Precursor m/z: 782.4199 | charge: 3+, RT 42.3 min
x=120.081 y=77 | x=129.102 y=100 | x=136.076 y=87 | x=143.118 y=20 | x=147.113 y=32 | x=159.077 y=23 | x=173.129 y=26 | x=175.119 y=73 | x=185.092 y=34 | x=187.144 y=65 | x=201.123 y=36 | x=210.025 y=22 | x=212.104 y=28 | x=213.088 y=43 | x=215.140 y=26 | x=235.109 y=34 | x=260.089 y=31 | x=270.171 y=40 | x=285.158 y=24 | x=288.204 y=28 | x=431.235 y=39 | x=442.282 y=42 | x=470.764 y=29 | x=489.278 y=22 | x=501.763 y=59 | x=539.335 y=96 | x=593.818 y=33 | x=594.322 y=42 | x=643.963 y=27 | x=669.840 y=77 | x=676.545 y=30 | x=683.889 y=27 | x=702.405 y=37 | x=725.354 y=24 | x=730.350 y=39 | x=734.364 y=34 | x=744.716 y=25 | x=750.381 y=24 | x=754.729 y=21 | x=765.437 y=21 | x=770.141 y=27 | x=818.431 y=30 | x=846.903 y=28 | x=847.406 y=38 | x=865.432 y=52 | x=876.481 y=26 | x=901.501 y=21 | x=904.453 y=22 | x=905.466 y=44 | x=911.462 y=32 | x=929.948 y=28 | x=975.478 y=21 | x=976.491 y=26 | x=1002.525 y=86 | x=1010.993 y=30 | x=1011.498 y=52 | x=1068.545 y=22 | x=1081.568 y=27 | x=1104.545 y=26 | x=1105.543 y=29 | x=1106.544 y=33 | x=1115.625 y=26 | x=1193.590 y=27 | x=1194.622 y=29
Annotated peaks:
147.113	y1 +K
489.278	y4 +ENV
818.431	y7 +DTI
905.466	y8 +S
1002.525	y9 +P
501.763	y9(2+)
215.140	b2 +TL
1115.625	b10
129.102	y1-H2O
187.144	a2
Assignment: TLTGKTITLE[Carbamidomethyl]VEPSDTIENVK (long shot) or [Carbamidomethyl]-TLTGKTITLEVEPSDTIENVK (long shot) or TLTGK[Carbamidomethyl]TITLEVEPSDTIENVK (long shot)
Observed mass: 2344.238 Da

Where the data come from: The biological material was derived from Mus musculus. Recorded for this sample: material: keratinocytes; genotype: Cre-inducible TurboID-MAP3K1 transgenic. Enzymatic digestion was performed using trypsin. Spectra were recorded on Orbitrap Eclipse using HCD fragmentation.